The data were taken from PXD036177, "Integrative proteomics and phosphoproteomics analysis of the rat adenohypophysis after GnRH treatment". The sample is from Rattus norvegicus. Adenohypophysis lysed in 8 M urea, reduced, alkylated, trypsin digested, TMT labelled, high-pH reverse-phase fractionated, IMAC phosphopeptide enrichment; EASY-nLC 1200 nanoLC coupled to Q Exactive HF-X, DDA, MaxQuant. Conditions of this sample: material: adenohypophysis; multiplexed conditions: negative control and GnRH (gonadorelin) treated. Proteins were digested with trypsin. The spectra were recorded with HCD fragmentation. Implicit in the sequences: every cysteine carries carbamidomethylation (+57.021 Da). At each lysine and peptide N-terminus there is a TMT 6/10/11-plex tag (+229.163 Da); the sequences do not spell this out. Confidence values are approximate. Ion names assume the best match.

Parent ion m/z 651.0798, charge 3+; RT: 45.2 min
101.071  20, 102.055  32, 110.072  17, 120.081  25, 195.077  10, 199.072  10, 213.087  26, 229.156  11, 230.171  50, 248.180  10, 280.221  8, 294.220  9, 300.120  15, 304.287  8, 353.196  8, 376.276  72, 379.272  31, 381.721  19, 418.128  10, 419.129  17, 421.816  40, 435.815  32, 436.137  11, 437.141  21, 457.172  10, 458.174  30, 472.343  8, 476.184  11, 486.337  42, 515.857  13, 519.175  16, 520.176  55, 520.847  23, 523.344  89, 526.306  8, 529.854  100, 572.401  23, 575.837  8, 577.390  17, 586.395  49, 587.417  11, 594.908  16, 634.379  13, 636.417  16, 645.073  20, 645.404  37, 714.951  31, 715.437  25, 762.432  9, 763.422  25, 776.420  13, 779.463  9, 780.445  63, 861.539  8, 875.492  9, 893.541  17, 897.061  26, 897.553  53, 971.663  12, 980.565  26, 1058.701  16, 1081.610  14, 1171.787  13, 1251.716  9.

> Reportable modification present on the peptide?
No, there is none to report.

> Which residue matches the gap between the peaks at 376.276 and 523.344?
A difference of 147.068 is observed; it matches phenylalanine (F), residue mass 147.068.

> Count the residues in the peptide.
Peptide length = 11 residues.

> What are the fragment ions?
376.276 is y1 +K; 523.344 is y2 +F; 780.445 is y4 +QE; 893.541 is y5 +L; 980.565 is y6 +S; 1081.610 is y7 +T; 1251.716 is y9 +GI; 294.220 is b1^2+ +K; 379.272 is b3^2+ +LG; 435.815 is b4^2+ +I; 971.663 is b5 +T; 486.337 is b5^2+; 1058.701 is b6 +S; 529.854 is b6^2+; 1171.787 is b7 +L; 586.395 is b7^2+; 714.951 is b9^2+ +QE; 634.379 is y3-H2O; 762.432 is y4-H2O; 763.422 is y4-NH3; 381.721 is y4-H2O^2+; 520.847 is b6-H2O^2+; 577.390 is b7-H2O^2+; 645.073 is precursor-H2O^3+; 645.404 is precursor-NH3^3+; 101.071 is imm. Q; 102.055 is imm. E; 120.081 is imm. F; 230.171 is tag ion

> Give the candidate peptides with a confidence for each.
KLGITSLQEFK
Confidence in the match: 0.99

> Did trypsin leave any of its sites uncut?
Total missed: 1 (after K1).